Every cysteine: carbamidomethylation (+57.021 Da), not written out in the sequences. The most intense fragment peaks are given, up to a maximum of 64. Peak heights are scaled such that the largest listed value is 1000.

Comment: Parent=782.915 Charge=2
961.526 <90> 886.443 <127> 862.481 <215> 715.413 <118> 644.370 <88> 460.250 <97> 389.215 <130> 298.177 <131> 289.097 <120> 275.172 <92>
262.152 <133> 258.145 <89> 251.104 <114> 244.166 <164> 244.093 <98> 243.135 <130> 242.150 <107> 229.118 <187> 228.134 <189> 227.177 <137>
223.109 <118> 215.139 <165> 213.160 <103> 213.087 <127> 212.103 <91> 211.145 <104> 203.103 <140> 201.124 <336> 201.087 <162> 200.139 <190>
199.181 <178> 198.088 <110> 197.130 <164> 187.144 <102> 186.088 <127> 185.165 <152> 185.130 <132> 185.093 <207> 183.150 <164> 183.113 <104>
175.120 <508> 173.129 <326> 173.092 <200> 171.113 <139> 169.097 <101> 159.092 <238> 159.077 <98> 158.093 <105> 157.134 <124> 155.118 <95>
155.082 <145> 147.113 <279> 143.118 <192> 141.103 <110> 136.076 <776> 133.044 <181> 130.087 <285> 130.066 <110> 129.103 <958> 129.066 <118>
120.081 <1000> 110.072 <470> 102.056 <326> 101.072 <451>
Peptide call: TTICQVFAALANQK - 99%
Mods: only the fixed ones
Chemical formula: C68H113N19O21S
Bond coverage: 8 of 13
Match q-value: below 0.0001
Precursor neutral mass: 1563.815 Da
Fragment matches: immonium F 120.081 | y1-18 129.103 | immonium Q 101.072 | y1-17 130.087 | y1 147.113 | y8 862.481 | b2-18 185.093 | immonium C(cam) 133.044 | b2 203.103 | b3-18 298.177 | y3 389.215 | y7 715.413 | y4 460.250 | y2 275.172 | y2-17 258.145 | y6 644.370

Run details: Experimental condition: organism: Homo sapiens; hepatitis C virus; strain: Huh7.5; material: cell lysate streptavidin pull-down; extract: biotinylated proteins, streptavidin enrichment, in-gel trypsin digest. The digest was prepared with trypsin. The instrument was Q Exactive, and the fragmentation method was HCD.